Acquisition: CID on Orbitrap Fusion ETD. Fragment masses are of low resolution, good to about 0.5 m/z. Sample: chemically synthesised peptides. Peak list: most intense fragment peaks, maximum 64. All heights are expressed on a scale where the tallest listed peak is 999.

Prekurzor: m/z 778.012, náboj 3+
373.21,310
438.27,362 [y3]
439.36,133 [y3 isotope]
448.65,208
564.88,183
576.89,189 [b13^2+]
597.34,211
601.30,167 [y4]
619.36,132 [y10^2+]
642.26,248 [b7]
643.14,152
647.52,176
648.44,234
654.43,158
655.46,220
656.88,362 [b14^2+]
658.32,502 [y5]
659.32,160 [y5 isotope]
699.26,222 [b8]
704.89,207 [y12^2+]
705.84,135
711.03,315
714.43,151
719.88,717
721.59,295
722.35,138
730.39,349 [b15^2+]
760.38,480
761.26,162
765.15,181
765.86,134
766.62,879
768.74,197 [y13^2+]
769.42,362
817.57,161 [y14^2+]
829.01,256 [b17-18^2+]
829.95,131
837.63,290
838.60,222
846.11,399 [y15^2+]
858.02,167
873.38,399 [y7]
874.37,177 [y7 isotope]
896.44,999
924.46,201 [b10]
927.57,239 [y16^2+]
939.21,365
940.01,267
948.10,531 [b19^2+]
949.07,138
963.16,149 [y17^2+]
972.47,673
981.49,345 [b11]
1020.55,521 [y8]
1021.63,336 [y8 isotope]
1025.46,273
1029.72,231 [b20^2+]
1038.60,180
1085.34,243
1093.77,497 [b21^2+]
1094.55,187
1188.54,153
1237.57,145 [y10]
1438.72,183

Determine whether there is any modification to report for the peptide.
Yes, report carbamidomethylation on C14.

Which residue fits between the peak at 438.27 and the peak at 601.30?
With a residue mass of 163.06, tyrosine (Y) matches the gap of 163.03.

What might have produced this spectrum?
GGGHVAYGPQGNGC(cam)FSQGYYQK (prob. 0.99)

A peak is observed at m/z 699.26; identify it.
m/z 699.26 corresponds to b8, i.e. the first 8 residues (GGGHVAYG), charge 1+.

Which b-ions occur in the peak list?
b7, b8, b10, b11, b13, b14, b15, b19, b20 and b21.

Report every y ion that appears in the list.
y3, y4, y5, y7, y8, y10, y12, y13, y14, y15, y16 and y17.